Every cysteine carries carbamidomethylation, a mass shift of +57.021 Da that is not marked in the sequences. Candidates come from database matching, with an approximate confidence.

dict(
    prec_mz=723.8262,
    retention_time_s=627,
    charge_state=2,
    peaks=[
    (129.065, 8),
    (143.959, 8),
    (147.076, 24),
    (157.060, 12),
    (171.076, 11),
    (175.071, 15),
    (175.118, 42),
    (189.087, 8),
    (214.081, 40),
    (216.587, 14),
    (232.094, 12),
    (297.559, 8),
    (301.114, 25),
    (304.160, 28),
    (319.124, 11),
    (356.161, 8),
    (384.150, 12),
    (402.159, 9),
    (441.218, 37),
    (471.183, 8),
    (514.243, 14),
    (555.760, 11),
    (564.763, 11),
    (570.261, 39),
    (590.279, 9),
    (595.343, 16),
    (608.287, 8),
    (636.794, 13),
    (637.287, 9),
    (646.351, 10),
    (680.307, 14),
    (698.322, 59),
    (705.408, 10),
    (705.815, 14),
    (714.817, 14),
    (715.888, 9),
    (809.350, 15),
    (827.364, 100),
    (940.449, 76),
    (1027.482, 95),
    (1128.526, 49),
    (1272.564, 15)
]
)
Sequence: SSGSTSLEQEHER
How sure: high, 99%
Modified residues: none; Elemental formula: C56H91N19O26; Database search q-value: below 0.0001; Organism: Frankia alni; Stretches of unproven order: none
Peak identities:
| m/z | ion |
|---|---|
| 175.118 | y1 |
| 304.160 | y2 |
| 441.218 | y3 |
| 570.261 | y4 |
| 698.322 | y5 |
| 827.364 | y6 |
| 940.449 | y7 |
| 1027.482 | y8 |
| 514.243 | y8 2+ |
| 1128.526 | y9 |
| 564.763 | y9 2+ |
| 608.287 | y10 2+ |
| 1272.564 | y11 |
| 636.794 | y11 2+ |
| 680.307 | y12 2+ |
| 175.071 | b2 |
| 232.094 | b3 |
| 319.124 | b4 |
| 809.350 | y6-H2O |
| 555.760 | y9-H2O 2+ |
| 157.060 | b2-H2O |
| 214.081 | b3-H2O |
| 301.114 | b4-H2O |
| 402.159 | b5-H2O |
| 147.076 | a2 |
| 714.817 | precursor-H2O 2+ |
| 171.076 | internal ST-H2O |
| 189.087 | internal ST |

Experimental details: Sample from Frankia alni ACN14a. Experimental condition: strain: ACN14a. Peptides were generated by digestion with trypsin. Acquired on Q Exactive.